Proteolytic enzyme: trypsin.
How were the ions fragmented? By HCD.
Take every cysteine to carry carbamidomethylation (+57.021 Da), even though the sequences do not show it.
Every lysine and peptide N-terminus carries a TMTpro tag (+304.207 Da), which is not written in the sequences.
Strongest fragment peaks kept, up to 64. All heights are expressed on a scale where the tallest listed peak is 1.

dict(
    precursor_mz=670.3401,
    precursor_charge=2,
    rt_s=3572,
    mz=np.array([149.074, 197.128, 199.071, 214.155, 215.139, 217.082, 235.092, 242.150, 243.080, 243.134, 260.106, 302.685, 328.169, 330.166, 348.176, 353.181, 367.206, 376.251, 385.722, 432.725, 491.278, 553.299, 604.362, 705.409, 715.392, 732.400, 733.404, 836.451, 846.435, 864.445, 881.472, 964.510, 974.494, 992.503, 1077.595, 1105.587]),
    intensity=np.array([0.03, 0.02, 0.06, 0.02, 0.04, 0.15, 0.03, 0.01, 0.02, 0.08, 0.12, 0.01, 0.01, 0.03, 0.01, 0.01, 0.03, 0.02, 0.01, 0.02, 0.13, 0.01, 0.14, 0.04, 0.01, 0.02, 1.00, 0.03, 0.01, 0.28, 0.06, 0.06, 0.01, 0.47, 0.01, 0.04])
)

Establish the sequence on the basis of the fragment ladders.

Precursor m/z 670.3401, charge 2+, neutral mass 1338.666 Da.

b-ion series, N-terminus onward, starting at 1.007 (a proton):
b1 376.251: +375.244 = A with the terminal +304.21
b2 491.278: +115.027 = D
b3 604.362: +113.084 = L/I
b4 733.404: +129.042 = E
b5 864.445: +131.041 = M
b6 992.503: +128.058 = Q
b7 1105.587: +113.084 = L/I
Between the last b ion and the whole peptide (MH+ - H2O): 216.08 = a mass that would fit D + T, or E + S

The steps fix ADLEMQL<gap 216.08>, where a mass stands for residues that they leave open. Each L may be isoleucine.

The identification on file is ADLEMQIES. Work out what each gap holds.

ES weighs 216.075, for the gap of 216.08.
Whole peptide: calculated 1338.666 Da, measured 1338.666.

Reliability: confident, 99%
What each peak is: y2 235.092, y3 348.176, b1 376.251, b2 491.278, b3 604.362, b4 733.404, b5 864.445, b6 992.503, b7 1105.587, y2-18 217.082, y3-18 330.166, b4-18 715.392, b5-18 846.435, b6-18 974.494, a4 705.409, a5 836.451, a6 964.510, a7 1077.595, int QI-28 214.155, int LE-28 215.139, int QI 242.150, int LE 243.134, int MQ 260.106